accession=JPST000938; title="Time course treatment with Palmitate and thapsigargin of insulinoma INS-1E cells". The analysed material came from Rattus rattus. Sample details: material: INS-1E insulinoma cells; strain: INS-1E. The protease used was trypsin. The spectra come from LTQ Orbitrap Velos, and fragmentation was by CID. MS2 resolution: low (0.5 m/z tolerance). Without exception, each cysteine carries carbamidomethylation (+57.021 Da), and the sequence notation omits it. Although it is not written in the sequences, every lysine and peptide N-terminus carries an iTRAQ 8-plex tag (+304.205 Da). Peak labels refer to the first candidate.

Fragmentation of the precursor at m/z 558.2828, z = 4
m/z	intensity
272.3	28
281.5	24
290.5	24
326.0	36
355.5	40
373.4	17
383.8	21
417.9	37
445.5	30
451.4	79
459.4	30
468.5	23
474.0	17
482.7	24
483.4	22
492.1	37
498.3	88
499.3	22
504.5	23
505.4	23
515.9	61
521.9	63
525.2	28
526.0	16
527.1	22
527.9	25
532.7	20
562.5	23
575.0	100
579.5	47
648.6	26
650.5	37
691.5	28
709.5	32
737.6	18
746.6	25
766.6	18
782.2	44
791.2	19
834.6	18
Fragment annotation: y1 (451.4); y2 (579.5); y2²⁺ (290.5); y3 (650.5); y3²⁺ (326.0); y8²⁺ (575.0); y9²⁺ (648.6); b5 (834.6); b12²⁺ (791.2); y2-NH3 (562.5); b12-H2O²⁺ (782.2); b11-H2O²⁺ or b4-NH3 (746.6)
Ranked matches: {"NTDQATM(ox)PDNTAAQK": 0.99}
Theoretical neutral mass: 2229.1157 Da
Share of listed intensity explained: 36%
Cleavages seen: 6 of 14
Precursor neutral mass: 2229.102 Da
Stretches of unproven order: N1-A5, P8-A12